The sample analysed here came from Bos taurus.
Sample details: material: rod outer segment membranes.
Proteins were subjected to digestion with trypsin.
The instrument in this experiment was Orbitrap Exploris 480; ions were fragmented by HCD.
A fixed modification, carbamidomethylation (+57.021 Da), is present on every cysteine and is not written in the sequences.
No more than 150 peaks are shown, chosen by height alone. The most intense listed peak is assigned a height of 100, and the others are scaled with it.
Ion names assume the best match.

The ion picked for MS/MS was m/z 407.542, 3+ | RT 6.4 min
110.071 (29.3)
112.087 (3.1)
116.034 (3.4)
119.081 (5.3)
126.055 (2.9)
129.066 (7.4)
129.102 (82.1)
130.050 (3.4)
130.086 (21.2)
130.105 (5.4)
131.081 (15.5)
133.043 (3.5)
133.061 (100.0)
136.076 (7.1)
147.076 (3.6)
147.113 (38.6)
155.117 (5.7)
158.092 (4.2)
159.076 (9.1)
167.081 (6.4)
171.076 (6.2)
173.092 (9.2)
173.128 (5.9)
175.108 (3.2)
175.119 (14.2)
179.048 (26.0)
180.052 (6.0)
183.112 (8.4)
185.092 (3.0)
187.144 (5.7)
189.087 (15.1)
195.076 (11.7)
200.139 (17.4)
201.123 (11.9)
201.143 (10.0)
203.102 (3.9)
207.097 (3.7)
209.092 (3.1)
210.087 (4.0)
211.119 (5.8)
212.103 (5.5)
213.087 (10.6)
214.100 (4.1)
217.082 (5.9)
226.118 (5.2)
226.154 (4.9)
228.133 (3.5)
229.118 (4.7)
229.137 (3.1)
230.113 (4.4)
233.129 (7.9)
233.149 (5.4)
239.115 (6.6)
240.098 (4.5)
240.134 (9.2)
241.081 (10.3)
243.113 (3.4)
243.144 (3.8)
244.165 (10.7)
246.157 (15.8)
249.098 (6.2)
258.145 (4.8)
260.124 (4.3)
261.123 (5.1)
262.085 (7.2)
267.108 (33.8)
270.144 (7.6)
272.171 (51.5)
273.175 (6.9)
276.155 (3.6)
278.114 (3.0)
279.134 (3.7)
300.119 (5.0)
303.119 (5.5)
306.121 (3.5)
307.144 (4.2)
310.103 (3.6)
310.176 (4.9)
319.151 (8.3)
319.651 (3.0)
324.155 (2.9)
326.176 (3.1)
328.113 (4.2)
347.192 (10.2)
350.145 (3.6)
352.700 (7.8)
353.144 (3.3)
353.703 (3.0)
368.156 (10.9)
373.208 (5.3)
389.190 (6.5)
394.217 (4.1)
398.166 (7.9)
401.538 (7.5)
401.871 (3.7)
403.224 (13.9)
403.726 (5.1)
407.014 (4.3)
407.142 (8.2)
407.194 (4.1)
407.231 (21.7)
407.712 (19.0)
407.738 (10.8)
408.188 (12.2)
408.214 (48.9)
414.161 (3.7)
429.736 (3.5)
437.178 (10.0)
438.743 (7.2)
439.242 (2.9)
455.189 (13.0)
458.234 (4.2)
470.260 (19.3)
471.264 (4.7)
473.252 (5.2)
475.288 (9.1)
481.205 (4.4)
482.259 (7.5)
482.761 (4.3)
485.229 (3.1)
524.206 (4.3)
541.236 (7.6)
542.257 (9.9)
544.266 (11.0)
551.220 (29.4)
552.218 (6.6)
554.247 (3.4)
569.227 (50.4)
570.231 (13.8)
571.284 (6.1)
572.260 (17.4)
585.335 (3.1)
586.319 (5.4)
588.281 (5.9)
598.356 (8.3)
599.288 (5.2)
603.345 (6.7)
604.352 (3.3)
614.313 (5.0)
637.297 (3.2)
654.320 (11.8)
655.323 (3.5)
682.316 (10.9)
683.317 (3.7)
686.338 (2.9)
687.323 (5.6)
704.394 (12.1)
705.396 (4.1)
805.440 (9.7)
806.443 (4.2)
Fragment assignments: y1-H2O at 129.10 | y1-NH3 at 130.09 | y1-H2O isotope at 130.11 | y1 at 147.11 | a2 at 230.11 | b2-H2O at 240.10 | b2-NH3 at 241.08 | y2-H2O at 258.15 | y2 at 276.16 | b3-NH3 at 328.11 | y3 at 347.19 | y6(2+) at 352.70 | y7-H2O(2+) at 394.22 | b4-H2O at 398.17 | prec-H2O(3+) at 401.54 | prec-H2O(3+) isotope at 401.87 | y7(2+) at 403.22 | y7(2+) isotope at 403.73 | y8-H2O(2+) at 429.74 | y8(2+) at 438.74 | y8(2+) isotope at 439.24 | y9-H2O(2+) at 473.25 | y4 at 475.29 | y9(2+) at 482.26 | y9(2+) isotope at 482.76 | y5-H2O at 585.34 | y5-NH3 at 586.32 | y5 at 603.35 | y5 isotope at 604.35 | y6 at 704.39 | y6 isotope at 705.40 | y7 at 805.44 | y7 isotope at 806.44
Peptide matches:
* QESATTQKAEK	firm
Mods: none
Theoretical neutral mass: 1219.6044 Da
Matched intensity: 23%
Bond coverage: 9 of 10
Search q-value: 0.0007
Protein match: Rhodopsin (RHO, P02699)
Position in protein: 238-248
Observed mass: 1219.604 Da
Cleavage: one end was not made by the enzyme
Order not fixed by the main ion series: Q1-E2